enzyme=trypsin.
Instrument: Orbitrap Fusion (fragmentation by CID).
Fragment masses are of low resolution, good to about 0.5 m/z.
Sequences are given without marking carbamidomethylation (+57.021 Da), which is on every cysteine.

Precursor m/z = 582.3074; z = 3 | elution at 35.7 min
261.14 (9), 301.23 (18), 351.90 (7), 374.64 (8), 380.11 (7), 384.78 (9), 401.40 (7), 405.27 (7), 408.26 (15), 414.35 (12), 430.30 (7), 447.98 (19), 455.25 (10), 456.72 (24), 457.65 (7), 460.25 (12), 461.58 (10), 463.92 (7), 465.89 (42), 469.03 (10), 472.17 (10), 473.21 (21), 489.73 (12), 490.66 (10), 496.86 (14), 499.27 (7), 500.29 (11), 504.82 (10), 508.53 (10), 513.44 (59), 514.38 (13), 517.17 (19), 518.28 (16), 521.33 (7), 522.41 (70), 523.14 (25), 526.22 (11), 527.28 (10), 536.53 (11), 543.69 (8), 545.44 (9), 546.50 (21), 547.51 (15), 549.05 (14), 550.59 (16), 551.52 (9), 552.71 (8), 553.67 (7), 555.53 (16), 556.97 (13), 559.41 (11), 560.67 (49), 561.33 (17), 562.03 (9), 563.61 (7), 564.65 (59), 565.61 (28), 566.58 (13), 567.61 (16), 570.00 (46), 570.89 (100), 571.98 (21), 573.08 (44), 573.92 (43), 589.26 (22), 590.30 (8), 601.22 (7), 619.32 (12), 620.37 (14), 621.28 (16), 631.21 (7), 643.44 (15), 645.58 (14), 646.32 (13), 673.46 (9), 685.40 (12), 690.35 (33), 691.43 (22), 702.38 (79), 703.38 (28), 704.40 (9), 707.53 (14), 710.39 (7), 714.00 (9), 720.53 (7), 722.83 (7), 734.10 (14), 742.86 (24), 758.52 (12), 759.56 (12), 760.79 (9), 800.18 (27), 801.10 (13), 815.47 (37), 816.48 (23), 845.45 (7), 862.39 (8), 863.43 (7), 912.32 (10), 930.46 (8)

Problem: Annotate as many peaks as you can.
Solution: 261.14: y2, 460.25: y4, 589.26: y5, 702.38: y6, 815.47: y7, 408.26: y7++, 523.14: y9++, 930.46: b8, 465.89: b8++, 522.41: b9++, 643.44: b11++, 707.53: b12++, 742.86: b13++, 513.44: b9-H2O++, 570.00: b10-H2O++, 590.30: y5 isotope, 703.38: y6 isotope, 816.48: y7 isotope

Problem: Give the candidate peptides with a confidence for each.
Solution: ESREQATQIIEQANK 99%

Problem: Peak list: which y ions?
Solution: y2, y4, y5, y6, y7 and y9.

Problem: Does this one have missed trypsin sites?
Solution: Count: 1. Location: after R3.

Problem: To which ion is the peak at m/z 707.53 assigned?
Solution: You are looking at b12++ at m/z 707.53, which corresponds to the first 12 residues (ESREQATQIIEQ), charge 2+.